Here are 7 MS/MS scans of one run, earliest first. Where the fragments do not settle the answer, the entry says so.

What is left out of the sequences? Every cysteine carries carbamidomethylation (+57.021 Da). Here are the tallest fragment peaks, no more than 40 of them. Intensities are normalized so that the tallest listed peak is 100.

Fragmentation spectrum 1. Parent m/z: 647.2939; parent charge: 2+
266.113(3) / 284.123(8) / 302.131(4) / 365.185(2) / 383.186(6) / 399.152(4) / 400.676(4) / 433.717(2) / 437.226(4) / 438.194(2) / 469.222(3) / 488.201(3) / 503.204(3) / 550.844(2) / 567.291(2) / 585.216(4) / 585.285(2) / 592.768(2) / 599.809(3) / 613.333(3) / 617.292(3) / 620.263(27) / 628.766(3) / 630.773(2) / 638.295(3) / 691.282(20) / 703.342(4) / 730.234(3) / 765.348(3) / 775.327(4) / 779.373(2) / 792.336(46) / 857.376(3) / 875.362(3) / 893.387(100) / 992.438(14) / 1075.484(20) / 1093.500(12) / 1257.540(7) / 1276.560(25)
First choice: EATVTTAN[Deamidated]NDEK (likely); else EATVTTANN[Deamidated]DEK (unlikely)
Neutral mass: 1292.573 Da
Labelled peaks for the first candidate: {"b(3)-H2O": 284.123, "b(3)": 302.131, "b(4)-H2O": 383.186, "y(8)-H2O++": 438.194, "y(4)-NH3": 488.201, "b(6)-H2O": 585.285, "y(5)": 620.263, "prec-H2O++": 638.295, "y(6)": 691.282, "y(7)": 792.336, "y(8)-H2O": 875.362, "y(8)": 893.387, "y(9)": 992.438, "y(10)-H2O": 1075.484, "y(10)": 1093.500}

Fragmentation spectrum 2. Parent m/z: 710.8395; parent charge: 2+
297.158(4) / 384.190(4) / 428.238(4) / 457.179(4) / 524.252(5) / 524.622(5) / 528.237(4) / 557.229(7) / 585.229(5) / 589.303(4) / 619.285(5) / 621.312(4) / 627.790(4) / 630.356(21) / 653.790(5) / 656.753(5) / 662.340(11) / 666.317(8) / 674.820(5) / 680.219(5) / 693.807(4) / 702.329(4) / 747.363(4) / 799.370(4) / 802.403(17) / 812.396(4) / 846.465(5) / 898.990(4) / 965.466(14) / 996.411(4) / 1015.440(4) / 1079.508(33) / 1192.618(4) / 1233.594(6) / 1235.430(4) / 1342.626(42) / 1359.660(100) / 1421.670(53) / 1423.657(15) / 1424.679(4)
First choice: NNINYGDLQNQK (probable)
Molecular formula: C59H93N19O22
Monoisotopic mass: 1419.6743 Da
Error: -6.9 ppm
Share of listed intensity explained: 22%
Neutral mass: 1419.664 Da
Labelled peaks: {"b(5)": 619.285, "y(5)": 630.356, "prec-NH3++": 702.329, "y(7)": 802.403, "y(8)": 965.466, "b(9)-NH3": 1015.440, "y(9)": 1079.508}

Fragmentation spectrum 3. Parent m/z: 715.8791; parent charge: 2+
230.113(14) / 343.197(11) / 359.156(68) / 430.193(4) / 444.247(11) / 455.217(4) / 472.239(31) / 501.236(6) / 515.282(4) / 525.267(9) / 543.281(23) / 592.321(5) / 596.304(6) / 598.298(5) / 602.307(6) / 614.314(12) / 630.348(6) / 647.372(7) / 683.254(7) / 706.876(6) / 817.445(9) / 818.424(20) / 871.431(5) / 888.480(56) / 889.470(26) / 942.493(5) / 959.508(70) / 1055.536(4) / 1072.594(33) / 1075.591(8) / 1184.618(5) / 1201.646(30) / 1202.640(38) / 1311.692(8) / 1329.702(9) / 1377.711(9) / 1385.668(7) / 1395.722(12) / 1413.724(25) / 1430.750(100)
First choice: TQEIAAT[Dehydrated]SSTVNVK (possible); else TQEIAATS[Dehydrated]STVNVK (unlikely)
Neutral mass: 1429.744 Da
Labelled peaks for the first candidate: {"b(2)": 230.113, "y(3)-NH3": 343.197, "b(3)": 359.156, "a(4)": 444.247, "b(4)-NH3": 455.217, "b(4)": 472.239, "a(5)": 515.282, "b(5)-H2O": 525.267, "b(5)": 543.281, "y(12)-H2O++": 592.321, "b(6)-H2O": 596.304, "b(6)": 614.314, "y(6)-NH3": 630.348, "y(6)": 647.372, "prec-H2O++": 706.876, "y(8)": 817.445, "y(9)": 888.480, "y(10)-NH3": 942.493, "y(10)": 959.508, "y(11)": 1072.594, "y(12)-NH3": 1184.618, "y(12)": 1201.646, "y(12) M+1": 1202.640, "y(13)-H2O": 1311.692, "y(13)": 1329.702, "prec": 1430.750}

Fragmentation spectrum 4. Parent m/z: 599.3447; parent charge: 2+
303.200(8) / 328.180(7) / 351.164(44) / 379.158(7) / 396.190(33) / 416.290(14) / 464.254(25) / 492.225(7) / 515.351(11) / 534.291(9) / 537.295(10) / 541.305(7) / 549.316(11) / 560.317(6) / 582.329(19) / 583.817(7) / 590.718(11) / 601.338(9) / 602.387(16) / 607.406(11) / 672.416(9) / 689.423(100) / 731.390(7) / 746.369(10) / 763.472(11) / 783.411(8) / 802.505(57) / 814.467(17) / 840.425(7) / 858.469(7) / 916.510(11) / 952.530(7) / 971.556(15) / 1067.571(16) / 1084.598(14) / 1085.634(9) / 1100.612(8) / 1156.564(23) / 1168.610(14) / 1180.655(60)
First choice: IN[Ammonia-loss]ANLSSVIGVK (unlikely); else INAN[Ammonia-loss]LSSVIGVK (unlikely)
Neutral mass: 1196.675 Da
Labelled peaks for the first candidate: {"y(3)": 303.200, "b(4)-NH3": 379.158, "b(4)": 396.190, "y(4)": 416.290, "y(5)": 515.351, "y(11)-NH3++": 534.291, "y(6)": 602.387, "y(7)": 689.423, "y(8)": 802.505, "y(11)-NH3": 1067.571, "y(11)": 1084.598}

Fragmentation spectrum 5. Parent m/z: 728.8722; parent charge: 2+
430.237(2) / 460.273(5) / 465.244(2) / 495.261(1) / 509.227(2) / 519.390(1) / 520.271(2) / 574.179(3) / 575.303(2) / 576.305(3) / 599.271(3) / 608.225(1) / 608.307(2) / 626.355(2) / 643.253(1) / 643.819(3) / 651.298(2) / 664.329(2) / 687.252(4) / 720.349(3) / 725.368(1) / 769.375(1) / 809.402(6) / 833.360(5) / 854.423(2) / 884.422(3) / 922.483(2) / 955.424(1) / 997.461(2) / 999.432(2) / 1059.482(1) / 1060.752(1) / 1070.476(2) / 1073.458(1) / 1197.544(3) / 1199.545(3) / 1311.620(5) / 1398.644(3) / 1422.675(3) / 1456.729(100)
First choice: GLLNDIYADAEIK plus a sodium ion in place of a proton (+21.982 Da), site not determined (possible)
Neutral mass: 1455.730 Da
Labelled peaks: {"y(4)": 460.273, "y(5)": 575.303, "y(11)++": 643.819, "prec-NH3++": 720.349, "y(7)": 809.402, "y(8)": 922.483, "b(9)": 997.461, "y(9)": 1059.482, "b(11)": 1197.544, "prec": 1456.729}

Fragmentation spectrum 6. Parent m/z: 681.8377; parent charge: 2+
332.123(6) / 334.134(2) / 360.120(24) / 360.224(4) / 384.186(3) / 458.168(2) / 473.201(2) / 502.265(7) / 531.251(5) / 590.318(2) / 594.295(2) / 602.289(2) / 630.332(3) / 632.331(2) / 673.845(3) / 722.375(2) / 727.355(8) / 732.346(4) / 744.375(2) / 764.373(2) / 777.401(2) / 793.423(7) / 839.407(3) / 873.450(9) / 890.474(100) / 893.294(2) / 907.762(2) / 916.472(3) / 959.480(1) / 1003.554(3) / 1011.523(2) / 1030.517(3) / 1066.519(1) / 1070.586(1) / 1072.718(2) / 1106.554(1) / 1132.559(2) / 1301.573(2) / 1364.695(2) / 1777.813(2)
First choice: D[Dehydrated]DFLPANTFVNK (unlikely); else DD[Dehydrated]FLPANTFVNK (unlikely)
Neutral mass: 1361.661 Da
Labelled peaks for the first candidate: {"a(3)": 332.123, "b(3)": 360.120, "y(3)": 360.224, "int PANT": 384.186, "b(4)": 473.201, "y(5)-H2O": 590.318, "y(6)": 722.375, "y(7)": 793.423, "y(8)-NH3": 873.450, "y(8)": 890.474, "y(9)": 1003.554}

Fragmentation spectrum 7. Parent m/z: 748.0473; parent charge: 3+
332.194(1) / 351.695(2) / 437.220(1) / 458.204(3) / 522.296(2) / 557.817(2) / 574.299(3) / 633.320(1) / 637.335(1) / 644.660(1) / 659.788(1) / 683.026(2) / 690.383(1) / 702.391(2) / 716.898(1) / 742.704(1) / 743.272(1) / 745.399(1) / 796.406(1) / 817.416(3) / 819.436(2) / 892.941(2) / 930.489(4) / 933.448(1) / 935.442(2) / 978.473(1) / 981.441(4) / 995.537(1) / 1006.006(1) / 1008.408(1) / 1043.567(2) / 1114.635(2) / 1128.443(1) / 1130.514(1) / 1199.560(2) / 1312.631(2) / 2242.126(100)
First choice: VN[Ammonia-loss]GGFEHSGLFALIDKDGNIR (unlikely)
Neutral mass: 2241.120 Da
Labelled peaks: {"int LFA": 332.194, "y(6)++": 351.695, "b(5)": 458.204, "y(9)++": 522.296, "y(10)++": 557.817, "y(5)": 574.299, "y(6)": 702.391, "y(7)": 817.416, "y(15)-H2O++": 819.436, "y(8)": 930.489, "b(10)": 981.441, "y(9)": 1043.567, "y(10)": 1114.635, "b(12)": 1199.560, "b(13)": 1312.631, "prec": 2242.126}

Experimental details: Organism of origin: Flavobacterium johnsoniae. Membranes pelleted by ultracentrifugation, inner membrane solubilized with N-lauroylsarcosine; FASP trypsin digestion; nanoElute2 60 min gradient, C18 25 cm column; timsTOF Pro PASEF; PEAKS label-free quantification. Proteolysis was carried out with trypsin. The mass spectrometer was timsTOF Pro.